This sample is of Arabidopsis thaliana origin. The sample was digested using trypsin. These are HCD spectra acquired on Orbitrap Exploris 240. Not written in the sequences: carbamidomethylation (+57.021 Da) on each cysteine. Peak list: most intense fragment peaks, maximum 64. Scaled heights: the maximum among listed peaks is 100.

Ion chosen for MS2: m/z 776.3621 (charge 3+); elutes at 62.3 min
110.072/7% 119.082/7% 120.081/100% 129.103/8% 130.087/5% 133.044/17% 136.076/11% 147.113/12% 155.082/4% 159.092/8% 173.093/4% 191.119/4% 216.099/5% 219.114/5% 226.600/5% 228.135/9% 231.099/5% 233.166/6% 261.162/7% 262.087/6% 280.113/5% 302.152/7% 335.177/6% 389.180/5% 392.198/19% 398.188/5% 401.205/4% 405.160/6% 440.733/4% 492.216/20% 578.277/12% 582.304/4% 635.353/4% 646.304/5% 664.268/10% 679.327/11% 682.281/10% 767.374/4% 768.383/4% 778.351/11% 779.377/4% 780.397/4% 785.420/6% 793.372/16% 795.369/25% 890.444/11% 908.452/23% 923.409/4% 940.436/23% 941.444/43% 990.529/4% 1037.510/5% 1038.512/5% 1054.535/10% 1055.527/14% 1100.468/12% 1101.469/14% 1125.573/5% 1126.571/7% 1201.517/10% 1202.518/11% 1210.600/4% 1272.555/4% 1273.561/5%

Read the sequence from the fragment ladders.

From precursor m/z 776.3621 and charge 3+, the neutral mass comes to 2326.064 Da.

y ions, from the C-terminus, starting at water plus a proton (19.018):
y1 147.113: +128.095 = K
y3 335.177: +188.064 = possibly G + M, or S + T (order not shown)
y4 392.198: +57.021 = G
y5 578.277: +186.079 = W
y6 679.327: +101.050 = T
y7 793.372: +114.045 = N
y8 940.436: +147.064 = F
y9 1100.468: +160.032 = C(+57.02)
y10 1201.517: +101.049 = T
y11 1272.555: +71.038 = A
End of the y ladder to MH+: 1054.52 = a stretch of undetermined residues

Start at 1.007 (a proton) and follow the b series from the N-terminus:
b(n) 682.281: +681.274 = a stretch of undetermined residues
b(n) 795.369: +113.088 = L/I
b(n) 908.452: +113.083 = L/I
b(n) 1055.527: +147.075 = F
b(n) 1126.571: +71.044 = A

Sequence with mass gaps: <681.274>LLFATCFNTWG<188.064>K. L = Leu or Ile.

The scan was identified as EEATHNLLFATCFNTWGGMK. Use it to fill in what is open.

EEATHN weighs 681.272, for the gap of 681.274.
GM weighs 188.062, for the gap of 188.064.
Whole peptide: calculated 2326.051 Da, measured 2326.064.

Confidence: very strong, 99%
Explained peaks: 110.072 (immonium H), 120.081 (immonium F), 129.103 (y1-18), 130.087 (y1-17), 133.044 (immonium C(cam)), 147.113 (y1), 155.082 (internal AT-18), 159.092 (immonium W), 173.093 (internal AT), 191.119 (internal FA-28), 216.099 (internal NT), 219.114 (internal FA), 228.135 (internal NL), 231.099 (a2), 233.166 (internal LF-28), 261.162 (internal LF), 262.087 (internal TC), 335.177 (y3), 389.180 (b7-18^2), 392.198 (y4), 398.188 (b7^2), 578.277 (y5), 664.268 (b6-18), 679.327 (y6), 682.281 (b6), 767.374 (a7), 793.372 (y7), 795.369 (b7), 890.444 (b8-18), 908.452 (b8), 923.409 (y8-17), 940.436 (y8), 1037.510 (b9-18), 1038.512 (b9-18 M+1), 1055.527 (b9), 1100.468 (y9), 1101.469 (y9 M+1), 1126.571 (b10), 1201.517 (y10), 1202.518 (y10 M+1), 1272.555 (y11), 1273.561 (y11 M+1)